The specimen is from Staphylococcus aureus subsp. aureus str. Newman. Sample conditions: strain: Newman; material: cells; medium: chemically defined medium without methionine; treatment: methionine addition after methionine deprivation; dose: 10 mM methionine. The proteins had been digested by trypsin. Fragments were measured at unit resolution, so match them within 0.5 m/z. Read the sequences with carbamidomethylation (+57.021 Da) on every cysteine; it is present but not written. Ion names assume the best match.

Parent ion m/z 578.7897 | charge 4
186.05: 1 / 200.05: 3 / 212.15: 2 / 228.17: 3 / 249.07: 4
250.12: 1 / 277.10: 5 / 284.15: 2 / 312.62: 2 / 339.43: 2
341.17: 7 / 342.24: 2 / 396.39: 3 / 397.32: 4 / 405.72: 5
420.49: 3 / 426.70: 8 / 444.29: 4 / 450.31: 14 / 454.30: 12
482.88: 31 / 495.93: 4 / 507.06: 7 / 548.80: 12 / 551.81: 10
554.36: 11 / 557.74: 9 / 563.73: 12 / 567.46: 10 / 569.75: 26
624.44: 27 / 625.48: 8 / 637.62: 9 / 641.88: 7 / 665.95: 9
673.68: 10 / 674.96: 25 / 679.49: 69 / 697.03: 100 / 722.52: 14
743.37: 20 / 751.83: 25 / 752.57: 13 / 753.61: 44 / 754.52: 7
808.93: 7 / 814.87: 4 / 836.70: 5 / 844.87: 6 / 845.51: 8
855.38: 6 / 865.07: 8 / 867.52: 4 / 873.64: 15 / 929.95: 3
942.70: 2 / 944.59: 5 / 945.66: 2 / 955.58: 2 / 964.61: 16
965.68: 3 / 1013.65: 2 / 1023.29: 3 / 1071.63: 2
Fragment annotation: 339.43 (y(3) +ALK(+8)) | 454.30 (y(4) +D) | 567.46 (y(5) +L) | 624.44 (y(6) +G) | 964.61 (y(9) +PGW) | 679.49 (y(19)+++) | 722.52 (y(20)+++ +E) | 277.10 (b(2) +FE) | 674.96 (b(12)++) | 450.31 (b(12)+++) | 751.83 (b(14)++ +PG) | 844.87 (b(15)++ +W) | 563.73 (b(15)+++) | 873.64 (b(16)++ +G) | 929.95 (b(17)++ +L) | 1023.29 (b(19)++ +DA) | 665.95 (b(12)-H2O++) | 482.88 (b(13)+++ or y(9)++) | 557.74 (y(16)+++ or b(15)-H2O+++) | 625.48 (y(6) iso1) | 965.68 (y(9) iso1)
Putative IDs: {"FENK(+8)DANGQQHAPGWGLDALK(+8)": 0.99}
PTMs: a heavy SILAC label on K4 and a heavy SILAC label on K21; Calculated mass: 2311.1316 Da; Mass error: -0.8 ppm; Matched intensity: 45%; Bond coverage: 9 of 20; Source protein: Uncharacterized protein (NWMN_0347, A0A0H3K6W6); Observed mass: 2311.130 Da